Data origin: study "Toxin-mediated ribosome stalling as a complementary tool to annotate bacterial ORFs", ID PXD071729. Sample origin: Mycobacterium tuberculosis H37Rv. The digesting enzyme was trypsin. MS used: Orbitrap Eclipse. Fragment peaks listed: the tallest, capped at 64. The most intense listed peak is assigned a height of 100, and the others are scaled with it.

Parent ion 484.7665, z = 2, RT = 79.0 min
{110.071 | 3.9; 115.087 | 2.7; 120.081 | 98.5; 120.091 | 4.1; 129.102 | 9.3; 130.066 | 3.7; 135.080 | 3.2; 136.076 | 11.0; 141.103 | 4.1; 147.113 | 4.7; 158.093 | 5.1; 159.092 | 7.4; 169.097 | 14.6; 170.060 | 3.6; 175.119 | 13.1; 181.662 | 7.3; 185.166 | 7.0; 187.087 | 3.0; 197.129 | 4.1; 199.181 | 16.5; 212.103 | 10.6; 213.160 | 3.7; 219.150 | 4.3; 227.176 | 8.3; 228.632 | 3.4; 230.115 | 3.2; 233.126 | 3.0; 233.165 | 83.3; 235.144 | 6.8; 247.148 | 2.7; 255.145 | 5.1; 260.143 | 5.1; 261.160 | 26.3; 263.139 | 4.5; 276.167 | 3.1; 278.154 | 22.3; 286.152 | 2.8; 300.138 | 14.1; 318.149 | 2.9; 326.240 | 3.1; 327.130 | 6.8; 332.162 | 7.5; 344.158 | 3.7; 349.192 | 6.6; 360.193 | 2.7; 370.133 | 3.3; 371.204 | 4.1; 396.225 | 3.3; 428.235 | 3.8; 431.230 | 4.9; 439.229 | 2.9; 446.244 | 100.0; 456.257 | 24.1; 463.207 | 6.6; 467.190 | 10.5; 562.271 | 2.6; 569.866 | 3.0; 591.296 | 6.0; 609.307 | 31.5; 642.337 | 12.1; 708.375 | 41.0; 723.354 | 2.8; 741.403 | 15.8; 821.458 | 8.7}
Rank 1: FLVYPAMK (prob. 99%)
Modifications: none
Elemental formula: C48H73N9O10S
Mass error: -1.7 ppm
Matched intensity: 69%
Source protein: Putative cytochrome P450 136 (cyp136, P9WPM7)
Identified fragments:
120.08  imm(F)
129.10  y1-H2O
136.08  imm(Y)
141.10  internal PA-CO
147.11  y1
169.10  internal PA
185.17  internal LV-CO
213.16  internal LV
233.17  a2
235.14  internal VY-CO
260.14  y2-H2O
261.16  b2
263.14  internal VY
278.15  y2
300.14  internal PAM
332.16  y3-NH3
349.19  y3
360.19  internal VYP
428.24  y4-H2O
431.23  internal VYPA
446.24  y4
609.31  y5
708.38  y6
821.46  y7